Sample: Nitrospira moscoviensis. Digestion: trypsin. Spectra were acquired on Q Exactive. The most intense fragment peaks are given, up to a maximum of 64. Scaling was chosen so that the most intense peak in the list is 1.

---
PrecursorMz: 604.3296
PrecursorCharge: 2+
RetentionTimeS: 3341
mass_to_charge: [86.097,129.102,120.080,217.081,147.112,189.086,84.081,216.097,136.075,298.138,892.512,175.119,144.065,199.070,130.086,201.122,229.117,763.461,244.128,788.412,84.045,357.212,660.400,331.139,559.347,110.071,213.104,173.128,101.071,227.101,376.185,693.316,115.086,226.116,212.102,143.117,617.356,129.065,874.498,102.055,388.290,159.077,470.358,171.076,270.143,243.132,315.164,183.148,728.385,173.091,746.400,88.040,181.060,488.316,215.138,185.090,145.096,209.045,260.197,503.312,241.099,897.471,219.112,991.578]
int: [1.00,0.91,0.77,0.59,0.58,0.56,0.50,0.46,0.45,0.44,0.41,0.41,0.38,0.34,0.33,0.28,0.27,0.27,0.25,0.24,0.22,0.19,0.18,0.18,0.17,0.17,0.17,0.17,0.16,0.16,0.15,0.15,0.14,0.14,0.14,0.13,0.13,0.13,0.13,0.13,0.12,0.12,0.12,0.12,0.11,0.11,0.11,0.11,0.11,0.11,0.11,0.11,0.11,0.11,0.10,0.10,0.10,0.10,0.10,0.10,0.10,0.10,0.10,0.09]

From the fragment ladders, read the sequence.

With a charge of 2+, the precursor at m/z 604.3296 amounts to 1206.645 Da as a neutral molecule.

The y series goes from the C-terminus, and its starting value is water plus a proton (19.018):
y1 147.112: +128.094 = K
y2 260.197: +113.085 = L/I
y3 388.290: +128.093 = K
y4 503.312: +115.022 = D
y6 763.461: +260.149 = a gap, perhaps F + L/I
y7 892.512: +129.051 = E
y8 991.578: +99.066 = V
Intact peptide (MH+) less the final y ion: 216.07 = a gap, perhaps C + L/I, or D + T, or E + S

Combined: {216.07}VE{260.149}DKLK. These steps give only the mass of each gap. Read L as L or I.

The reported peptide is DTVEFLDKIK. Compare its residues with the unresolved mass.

216.07 Da is DT, whose residues add up to 216.075.
260.149 Da is FL, whose residues add up to 260.152.
Peptide mass: 1206.650 Da (calculated).

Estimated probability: 0.99
What each peak is: immonium L/I = 86.097 | y1-H2O+ = 129.102 | immonium F = 120.080 | b2+ = 217.081 | y1+ = 147.112 | a2+ = 189.086 | immonium K-NH3 = 84.081 | b3-H2O+ = 298.138 | y7+ = 892.512 | b2-H2O+ = 199.070 | y1-NH3+ = 130.086 | y6+ = 763.461 | immonium E-H2O = 84.045 | LDK internal = 357.212 | VEF internal = 376.185 | y7-H2O+ = 874.498 | immonium E = 102.055 | y3+ = 388.290 | a1+ = 88.040 | y2+ = 260.197 | y4+ = 503.312 | y8+ = 991.578